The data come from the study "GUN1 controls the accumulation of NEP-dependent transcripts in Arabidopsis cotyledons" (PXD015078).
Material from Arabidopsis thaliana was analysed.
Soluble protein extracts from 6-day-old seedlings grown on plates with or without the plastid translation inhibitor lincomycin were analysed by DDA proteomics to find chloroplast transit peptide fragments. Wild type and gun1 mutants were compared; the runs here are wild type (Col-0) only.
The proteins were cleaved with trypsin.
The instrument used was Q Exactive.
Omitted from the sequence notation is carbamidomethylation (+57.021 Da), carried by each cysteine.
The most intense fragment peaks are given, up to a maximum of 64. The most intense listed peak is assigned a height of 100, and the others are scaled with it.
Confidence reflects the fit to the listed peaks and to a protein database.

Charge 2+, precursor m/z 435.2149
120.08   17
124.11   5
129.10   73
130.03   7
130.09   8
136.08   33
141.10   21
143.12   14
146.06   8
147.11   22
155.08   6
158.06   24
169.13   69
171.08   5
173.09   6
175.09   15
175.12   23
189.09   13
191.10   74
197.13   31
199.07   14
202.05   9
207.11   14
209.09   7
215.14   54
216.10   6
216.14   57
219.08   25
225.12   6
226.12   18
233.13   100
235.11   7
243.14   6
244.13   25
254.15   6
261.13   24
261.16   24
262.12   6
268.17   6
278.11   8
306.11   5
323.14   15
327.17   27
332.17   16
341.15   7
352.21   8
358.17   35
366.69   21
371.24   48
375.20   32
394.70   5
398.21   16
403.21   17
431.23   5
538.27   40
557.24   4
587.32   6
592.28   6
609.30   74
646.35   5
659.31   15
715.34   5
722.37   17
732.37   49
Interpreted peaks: y1 +K 147.11, y2 +N 261.16, y3 +N 375.20, y4 +Y 538.27, y5 +A 609.30, b3 +M(ox)LA 332.17, y1-H2O 129.10, y1-NH3 130.09, y2-NH3 244.13, y3-NH3 358.17, y5-NH3 592.28, b2-CH4SO 197.13, b3-CH4SO 268.17, b4-CH4SO 431.23, a2 233.13, parent-CH4SO 2+ 403.21, immonium Y 136.08
Potential peptides: {"M(ox)LAYNNK": "99%"}
PTMs: oxidation on M1; Elemental formula: C37H60N10O12S; Calculated mass: 868.4113 Da; Error: +4.5 ppm; Share of listed intensity explained: 40%; Bonds covered: 5 of 6; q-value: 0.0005